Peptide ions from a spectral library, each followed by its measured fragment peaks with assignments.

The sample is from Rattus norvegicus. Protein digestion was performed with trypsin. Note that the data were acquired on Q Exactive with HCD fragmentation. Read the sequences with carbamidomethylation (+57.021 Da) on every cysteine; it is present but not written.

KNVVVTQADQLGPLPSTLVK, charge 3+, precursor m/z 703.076
147.1125, int 24.23 "y1"
155.0816, int 24.01 "int. GP"
159.0916, int 7.24
175.1192, int 16.25
177.1021, int 7.97
183.1492, int 18.27 "int. PL-CO"
185.0917, int 10.38 "int. PS"
185.1642, int 7.37 "int. LV-CO"
187.1442, int 23.71 "int. TL-CO"
197.1284, int 9.42 "int. TL-H2O"
198.0587, int 22.62
199.1449, int 6.75 "int. VV"
201.1238, int 9.48 "int. VT"
203.0843, int 13.94
211.1443, int 11.75 "int. PL"
212.2810, int 8.48
213.1595, int 10.35 "int. LV"
215.1391, int 15.84 "int. TL"
225.0996, int 7.70
226.1187, int 7.85 "b2-NH3"
230.1133, int 14.10 "int. TQ"
233.1273, int 7.67
244.0921, int 12.83 "int. DQ"
244.1662, int 9.06
260.1961, int 6.90
268.1640, int 8.51 "int. LGP"
279.0832, int 29.79
300.8072, int 8.92
312.1542, int 8.94
315.1292, int 8.67 "int. QAD"
342.2105, int 12.44 "b3"
399.2242, int 11.66 "int. LPST"
416.1774, int 8.12 "int. TQAD"
426.1516, int 24.65
441.2807, int 21.12 "b4"
498.2904, int 7.59 "int. PSTLV"
520.3139, int 22.50
540.3461, int 38.57 "b5"
544.2366, int 8.47
591.3504, int 10.14
641.3983, int 9.10 "b6"
644.3969, int 81.10 "y6"
687.2719, int 21.57
769.4521, int 13.82 "b7"
779.4053, int 8.78
780.4048, int 19.01
840.4902, int 13.02 "b8"
854.5370, int 53.52 "y8"
865.4346, int 7.20
867.4290, int 43.87
876.4680, int 29.93
878.4525, int 7.04
911.5553, int 100.00 "y9"
955.5168, int 23.90 "b9"
980.5244, int 23.94
981.5054, int 10.48
991.4885, int 7.81
998.5259, int 6.91
1024.6354, int 17.64 "y10"
1076.5558, int 9.77
1083.5742, int 31.15 "b10"
1127.5833, int 36.82
1135.6206, int 8.25
1196.6674, int 7.14 "b11"
Probability: 99%

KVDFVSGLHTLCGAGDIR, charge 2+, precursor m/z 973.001
147.1129, int 4.94
175.1192, int 18.30 "y1"
183.1503, int 9.31
198.1302, int 3.45
200.1773, int 4.73 "a2"
211.1436, int 3.82 "b2-NH3"
212.4390, int 7.86
262.1412, int 6.04
286.1564, int 8.01
288.2028, int 100.00 "y2"
288.2383, int 5.91
292.1290, int 5.37
300.8100, int 5.81
310.2098, int 3.47
325.1879, int 4.19 "b3-H2O"
343.1974, int 11.60 "b3"
362.1692, int 7.37 "int. VDF"
384.7334, int 3.38
391.1852, int 6.49
405.3498, int 3.52
490.2562, int 12.84 "b4"
561.3381, int 13.93 "a5"
588.3158, int 7.35 "y6"
589.3293, int 19.34 "b5"
613.1786, int 3.42
748.3421, int 10.22 "y7"
799.4581, int 10.19
807.4081, int 16.08
817.4212, int 3.98
818.4840, int 4.89 "a8"
846.4740, int 8.45 "b8"
859.4318, int 5.15 "y16(2+)"
861.4205, int 10.02 "y8"
862.4080, int 5.20
886.9822, int 3.65
955.5367, int 3.76 "a9"
962.4747, int 21.34 "y9"
963.9930, int 5.58 "parent-H2O(2+)"
964.4965, int 8.00 "parent-NH3(2+)"
983.5260, int 14.00 "b9"
1033.5068, int 6.29
1084.5902, int 4.84 "b10"
1099.5331, int 29.81 "y10"
1138.6357, int 7.94
1146.5792, int 19.27
1197.6288, int 4.30
1232.6205, int 8.04
1269.6510, int 20.85 "y12"
1270.6248, int 8.78
1356.6715, int 54.64 "y13"
1358.6493, int 5.11
1430.6376, int 11.55
1455.7778, int 17.18
1456.7590, int 13.29
1484.6903, int 3.69
1554.8577, int 7.36
1560.7866, int 5.40
1602.8285, int 4.54 "y15"
1629.1766, int 3.61
1657.7910, int 31.71 "b16"
1673.8501, int 3.81
1683.8954, int 4.89
Probability: 99%

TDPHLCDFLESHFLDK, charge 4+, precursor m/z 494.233
145.0610, int 10.63
145.0968, int 20.06
147.1128, int 38.87 "y1"
166.0615, int 38.57
171.0763, int 100.00
175.1188, int 15.67
181.2128, int 9.30
189.0868, int 73.19 "a2"
199.0714, int 14.60 "b2-H2O"
199.1819, int 11.85
201.1238, int 11.24
207.1255, int 24.33
212.2927, int 15.30
212.3120, int 15.15
215.1384, int 13.42
217.0823, int 43.85 "b2"
225.0979, int 10.93
227.1761, int 17.16
235.1197, int 88.53
251.1508, int 20.03
262.1411, int 29.35 "y2"
263.1033, int 10.88
268.1664, int 32.59
270.0660, int 11.97
274.1234, int 10.46
276.0658, int 16.09
288.2004, int 13.11
300.8047, int 27.91
310.2100, int 13.67
323.5459, int 9.81
372.1677, int 12.28 "int. SHF"
375.2229, int 11.88 "y3"
376.9507, int 10.89
522.2930, int 35.42 "y4"
614.2900, int 14.54
623.2582, int 44.90 "int. PHLCD"
746.3860, int 36.30 "y6"
770.3256, int 32.37 "int. PHLCDF"
857.4044, int 14.83 "y7-H2O"
875.4169, int 48.68 "y7"
988.5042, int 23.57 "y8"
Probability: 99%

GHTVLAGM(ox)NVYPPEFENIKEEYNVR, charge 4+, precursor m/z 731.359
147.1129, int 5.15
175.1188, int 13.45 "y1"
183.1495, int 8.11
185.1653, int 3.78
186.1243, int 4.08
195.0891, int 6.14 "b2"
211.1442, int 11.67
215.1391, int 7.59
226.1551, int 8.80
233.1286, int 5.57
261.1228, int 4.74
288.2029, int 100.00
296.1339, int 3.89 "b3"
300.1917, int 19.42
310.2126, int 8.20
321.2291, int 5.46
339.2388, int 5.57
429.2823, int 6.38
433.2114, int 5.55
438.3062, int 11.25
449.2174, int 3.93 "b9(2+)"
456.2315, int 8.01
508.2867, int 6.16 "b5"
537.2380, int 4.47
551.3912, int 4.45
579.3222, int 5.37 "b6"
588.9562, int 5.25
624.2551, int 6.21
628.3712, int 8.28
636.3364, int 9.80 "b7"
637.3306, int 4.17
645.3581, int 7.11
680.3359, int 4.12 "y5"
725.0504, int 4.75
725.3839, int 8.86
757.2906, int 4.43
774.4017, int 21.23
783.3794, int 7.46 "b8"
787.4448, int 4.15
809.3824, int 6.56 "y6"
820.8981, int 6.49
833.9067, int 14.16 "y13(2+)"
877.4318, int 8.64
877.9317, int 10.95
882.4323, int 47.92 "y14(2+)"
884.4613, int 4.89
897.4225, int 11.50 "b9"
911.4583, int 24.88
926.9587, int 6.34
937.4759, int 7.90 "y7"
943.9698, int 5.49
952.4836, int 20.20
963.9600, int 10.09 "y15(2+)"
982.4971, int 20.97
996.5118, int 11.02 "b10"
1016.5396, int 7.16
1032.0267, int 6.96
1081.5535, int 5.48
1087.5693, int 7.71
1110.5979, int 10.71
1164.5824, int 4.07 "y9"
1209.6487, int 4.58
1280.7020, int 10.26
1666.7966, int 8.75 "y13"
Probability: 99%

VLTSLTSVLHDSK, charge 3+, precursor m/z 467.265
143.1176, int 35.28
147.1125, int 27.29 "y1"
155.0813, int 6.78
159.0914, int 24.66
161.0920, int 17.21
170.0602, int 12.81
171.0765, int 10.42
173.0927, int 15.42
173.1286, int 25.83
175.1189, int 31.74
185.1650, int 100.00 "a2"
187.1073, int 36.82
187.1441, int 12.78
189.0870, int 23.41
200.1435, int 6.05
201.0870, int 6.83
201.1241, int 17.37
213.1596, int 31.42 "b2"
215.1028, int 13.22
215.1387, int 14.90
226.1181, int 9.34
226.1550, int 6.41
234.1453, int 38.11 "y2"
244.1656, int 20.45
251.1498, int 12.72
253.0927, int 38.94
255.1483, int 12.76
256.1435, int 33.33
260.1971, int 8.17
272.1737, int 14.77
283.1440, int 8.59
284.1605, int 28.47 "int. LTS-H2O"
288.2028, int 9.84
290.1868, int 10.06
300.8122, int 6.96
302.1706, int 7.17 "int. LTS"
303.6608, int 12.40
322.1869, int 6.21
349.1704, int 23.78 "y3"
366.1786, int 8.81 "int. LHD"
387.2704, int 6.96
401.2862, int 7.02
435.7670, int 6.29
438.2456, int 10.86
459.2538, int 8.83
469.2559, int 23.94
486.2289, int 27.17 "y4"
550.2585, int 8.23
552.2753, int 9.59
587.3620, int 7.17
599.3136, int 24.51 "y5"
603.3674, int 14.56
606.3126, int 30.25
616.3641, int 10.85
647.4286, int 8.67
653.3228, int 10.01
678.3220, int 15.08
698.3827, int 10.57 "y6"
719.4017, int 15.76
734.4000, int 11.20
763.4295, int 10.35
785.4150, int 29.69 "y7"
886.4612, int 39.04 "y8"
999.5446, int 11.04 "y9"
Probability: 99%